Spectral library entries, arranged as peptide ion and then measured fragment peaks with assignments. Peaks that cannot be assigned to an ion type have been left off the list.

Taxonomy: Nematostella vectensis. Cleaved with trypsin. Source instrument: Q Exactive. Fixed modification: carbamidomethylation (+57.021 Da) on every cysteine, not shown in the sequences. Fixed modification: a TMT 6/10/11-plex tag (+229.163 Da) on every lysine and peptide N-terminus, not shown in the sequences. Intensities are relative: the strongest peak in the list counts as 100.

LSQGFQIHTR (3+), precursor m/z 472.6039
101.07=20 = imm(Q)
110.07=24 = imm(H)
112.09=2 = imm(R-NH3)
120.08=100 = imm(F)
158.09=2 = y1-NH3
175.12=19 = y1
177.10=7 = internal GF-CO
205.10=2 = internal GF
223.15=1 = internal IH-CO
230.17=11 = whole tag
239.11=4 = internal HT
251.15=5 = internal IH
276.13=2 = internal FQ
315.26=4 = a1
333.15=1 = internal QGF
343.25=13 = b1
395.21=7 = y3-H2O
396.20=5 = y3-NH3
412.27=6 = b2-H2O
413.22=39 = y3
430.28=15 = b2
526.31=25 = y4
530.35=6 = a3
540.33=8 = b3-H2O
558.34=16 = b3
587.37=3 = a4
597.35=1 = b4-H2O
598.34=8 = b4-NH3
615.36=52 = b4
636.35=6 = y5-H2O
637.34=13 = y5-NH3
654.37=18 = y5
734.44=10 = a5
745.40=2 = b5-NH3
762.43=11 = b5
801.43=3 = y6
841.43=1 = y7-NH3
858.45=4 = y7
862.49=2 = a6
873.46=1 = b6-NH3
890.49=7 = b6
1003.57=1 = b7
Match probability: 0.99

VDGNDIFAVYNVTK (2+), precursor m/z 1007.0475
120.08=12 = imm(F)
136.07=12 = imm(Y)
230.17=100 = whole tag
278.11=4 = internal YN
301.24=17 = a1
329.23=18 = b1
376.27=39 = y1
377.18=3 = internal VYN
402.12=2 = internal DGND
444.26=45 = b2
477.32=34 = y2
501.28=5 = b3
576.39=12 = y3
587.33=3 = a4
615.32=6 = b4
673.40=2 = y4-NH3
690.43=16 = y4
712.34=2 = b5-H2O
730.35=71 = b5
815.44=4 = a6
843.43=22 = b6
853.49=34 = y5
952.55=12 = y6
962.51=5 = a7
990.50=24 = b7
998.04=8 = precursor-H2O(2+)
998.53=18 = precursor-NH3(2+)
1023.59=16 = y7
1033.54=3 = a8
1061.53=37 = b8
1132.60=4 = a9
1160.60=27 = b9
1170.66=17 = y8
1283.74=16 = y9
1295.66=2 = a10
1323.66=11 = b10
1398.77=3 = y10
1409.72=3 = a11
1437.70=10 = b11
1536.77=7 = b12
1569.83=9 = y12
1637.82=2 = b13
1684.85=6 = y13
Match probability: 0.99

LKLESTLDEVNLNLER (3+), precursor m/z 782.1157
102.05=7 = imm(E)
112.09=7 = imm(R-NH3)
157.11=4 = y1-H2O
158.09=10 = y1-NH3
175.12=95 = y1
200.14=8 = internal NL-CO
214.12=4 = internal VN
228.13=15 = internal NL
230.17=68 = whole tag
243.13=3 = internal LE
245.07=6 = internal DE
287.13=6 = y2-NH3
304.16=8 = y2
315.26=12 = a1
342.17=4 = internal NLN
343.25=19 = b1
400.21=5 = y3-NH3
417.24=7 = y3
514.25=8 = y4-NH3
531.28=14 = y4
644.36=14 = y5
672.51=10 = a2
700.50=31 = b2
741.38=7 = y6-NH3
758.41=31 = y6
776.11=12 = precursor-H2O(3+)
785.59=14 = a3
813.59=19 = b3
857.47=26 = y7
914.63=23 = a4
942.63=70 = b4
968.50=5 = y8-H2O
986.51=52 = y8
1001.66=11 = a5
1011.65=4 = b5-H2O
1029.66=32 = b5
1101.54=41 = y9
1102.71=26 = a6
1112.69=18 = b6-H2O
1130.70=43 = b6
1214.62=15 = y10
1215.79=12 = a7
1225.77=5 = b7-H2O
1243.79=25 = b7
1315.67=10 = y11
1340.81=4 = b8-H2O
1358.81=100 = b8
1402.70=20 = y12
1459.86=14 = a9
1487.85=75 = b9
1531.74=8 = y13
1558.92=4 = a10
1586.92=30 = b10
1644.82=7 = y14
1682.95=3 = b11-H2O
1700.96=35 = b11
1814.04=8 = b12
1911.06=4 = b13-NH3
1928.08=6 = b13
2002.08=12 = y15
Match probability: 0.99